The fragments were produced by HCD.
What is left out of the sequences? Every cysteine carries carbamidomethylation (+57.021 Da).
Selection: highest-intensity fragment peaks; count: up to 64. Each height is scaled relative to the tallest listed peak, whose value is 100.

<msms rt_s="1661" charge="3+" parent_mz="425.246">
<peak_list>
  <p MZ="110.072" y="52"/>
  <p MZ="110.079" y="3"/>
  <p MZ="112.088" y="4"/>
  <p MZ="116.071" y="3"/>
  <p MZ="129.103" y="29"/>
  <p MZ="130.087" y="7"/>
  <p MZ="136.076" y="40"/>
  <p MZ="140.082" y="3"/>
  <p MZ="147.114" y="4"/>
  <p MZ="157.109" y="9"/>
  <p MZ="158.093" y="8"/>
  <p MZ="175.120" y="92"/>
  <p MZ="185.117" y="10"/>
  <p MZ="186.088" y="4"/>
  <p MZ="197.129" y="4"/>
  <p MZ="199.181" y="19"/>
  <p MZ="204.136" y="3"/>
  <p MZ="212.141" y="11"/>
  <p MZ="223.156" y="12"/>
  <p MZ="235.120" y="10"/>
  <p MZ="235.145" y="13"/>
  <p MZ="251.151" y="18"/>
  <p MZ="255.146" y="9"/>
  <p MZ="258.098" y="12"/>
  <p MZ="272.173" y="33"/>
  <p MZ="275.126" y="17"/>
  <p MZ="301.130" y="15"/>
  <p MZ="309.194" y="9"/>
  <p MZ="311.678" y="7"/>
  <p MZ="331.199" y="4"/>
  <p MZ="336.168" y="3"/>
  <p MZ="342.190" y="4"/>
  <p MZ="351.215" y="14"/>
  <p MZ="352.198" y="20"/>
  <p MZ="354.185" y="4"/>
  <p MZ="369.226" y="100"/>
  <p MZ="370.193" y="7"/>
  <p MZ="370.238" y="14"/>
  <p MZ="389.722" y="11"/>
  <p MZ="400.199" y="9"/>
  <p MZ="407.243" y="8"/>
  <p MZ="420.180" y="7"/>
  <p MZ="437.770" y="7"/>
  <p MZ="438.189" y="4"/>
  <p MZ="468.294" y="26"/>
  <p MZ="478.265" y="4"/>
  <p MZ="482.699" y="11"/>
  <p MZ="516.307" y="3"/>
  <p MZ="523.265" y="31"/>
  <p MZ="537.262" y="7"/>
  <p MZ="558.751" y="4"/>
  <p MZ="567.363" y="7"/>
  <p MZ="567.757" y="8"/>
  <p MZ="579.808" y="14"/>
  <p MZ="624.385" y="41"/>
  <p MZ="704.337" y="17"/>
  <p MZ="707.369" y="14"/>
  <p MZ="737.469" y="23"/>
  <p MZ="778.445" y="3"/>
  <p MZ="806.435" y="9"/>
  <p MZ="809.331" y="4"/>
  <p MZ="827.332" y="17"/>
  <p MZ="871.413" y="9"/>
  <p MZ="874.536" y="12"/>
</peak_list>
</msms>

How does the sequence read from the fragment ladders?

For the precursor at m/z 425.246 in charge state 3+, the neutral mass is 1272.716 Da.

Starting from water plus a proton (19.018), the y series reads from the C-terminus:
y1 175.120: +156.102 = R
y2 272.173: +97.053 = P
y3 369.226: +97.053 = P
y4 468.294: +99.068 = V
y5 567.363: +99.069 = V
y6 624.385: +57.022 = G
y7 737.469: +113.084 = L/I
y8 874.536: +137.067 = H
MH+ minus the last y ion: 399.19 = a gap, left open

b-ion series, N-terminus onward, starting at 1.007 (a proton):
b 400.199: +399.192 = a gap, left open
b 537.262: +137.063 = H
b 707.369: +170.107 = a gap that may be A + V, or G + L/I (this step gives no order)
b 806.435: +99.066 = V

What the steps support is (399.192 Da)HLGVVPPR; they leave the rest open. L = Leu or Ile.

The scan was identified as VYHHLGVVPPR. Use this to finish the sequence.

- VYH: calculated 399.191, observed 399.192
Whole peptide: calculated 1272.709 Da, measured 1272.716.

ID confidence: 0.99
Identified fragments: Imm-H 110.072, Imm-R-NH3 112.088, Imm-Y 136.076, y1-H2O 157.109, y1-NH3 158.093, y1 175.120, y3++ 185.117, int. VP 197.129, int. HL-CO 223.156, a2 235.145, int. HL 251.151, y2-NH3 255.146, y2 272.173, int. HH 275.126, int. YH 301.130, y3-H2O 351.215, y3-NH3 352.198, b6++ 354.185, y3 369.226, b3 400.199, int. HLGV 407.243, y8++ 437.770, int. YHH 438.189, y4 468.294, b4 537.262, y5 567.363, y6 624.385, b6 707.369, y7 737.469, a7 778.445, b7 806.435, y8 874.536